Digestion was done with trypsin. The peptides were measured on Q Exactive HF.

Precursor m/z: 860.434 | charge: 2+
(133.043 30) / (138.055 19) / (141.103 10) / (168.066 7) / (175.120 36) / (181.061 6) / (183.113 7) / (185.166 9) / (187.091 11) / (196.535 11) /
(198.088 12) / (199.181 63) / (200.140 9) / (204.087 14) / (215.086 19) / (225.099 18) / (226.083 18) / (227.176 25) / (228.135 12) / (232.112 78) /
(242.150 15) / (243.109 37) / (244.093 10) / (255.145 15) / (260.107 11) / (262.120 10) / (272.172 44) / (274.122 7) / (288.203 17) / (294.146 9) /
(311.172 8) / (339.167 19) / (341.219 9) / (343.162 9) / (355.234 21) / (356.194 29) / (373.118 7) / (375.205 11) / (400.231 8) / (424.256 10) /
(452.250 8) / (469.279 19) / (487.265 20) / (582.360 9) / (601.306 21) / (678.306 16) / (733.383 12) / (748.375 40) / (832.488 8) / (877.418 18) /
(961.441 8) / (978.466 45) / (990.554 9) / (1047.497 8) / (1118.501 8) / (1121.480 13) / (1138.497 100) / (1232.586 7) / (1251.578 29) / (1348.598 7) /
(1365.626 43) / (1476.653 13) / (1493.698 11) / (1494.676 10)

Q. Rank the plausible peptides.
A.
#1 IIQNIC(+57.02)TEFNSQPR, 99%

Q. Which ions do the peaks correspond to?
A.
m/z 133.043: imm C(cam)
m/z 175.120: y1
m/z 199.181: a2
m/z 200.140: internal-NI-CO
m/z 227.176: b2
m/z 228.135: internal-NI
m/z 242.150: internal-IQ
m/z 243.109: internal-QN
m/z 255.145: y2-NH3
m/z 262.120: internal-FN
m/z 272.172: y2
m/z 274.122: internal-IC(+57.02)
m/z 355.234: b3
m/z 356.194: internal-IQN
m/z 400.231: y3
m/z 452.250: b4-NH3
m/z 469.279: b4
m/z 487.265: y4
m/z 582.360: b5
m/z 601.306: y5
m/z 748.375: y6
m/z 877.418: y7
m/z 961.441: y8-NH3
m/z 978.466: y8
m/z 1121.480: y9-NH3
m/z 1138.497: y9
m/z 1251.578: y10
m/z 1348.598: y11-NH3
m/z 1365.626: y11
m/z 1476.653: y12-NH3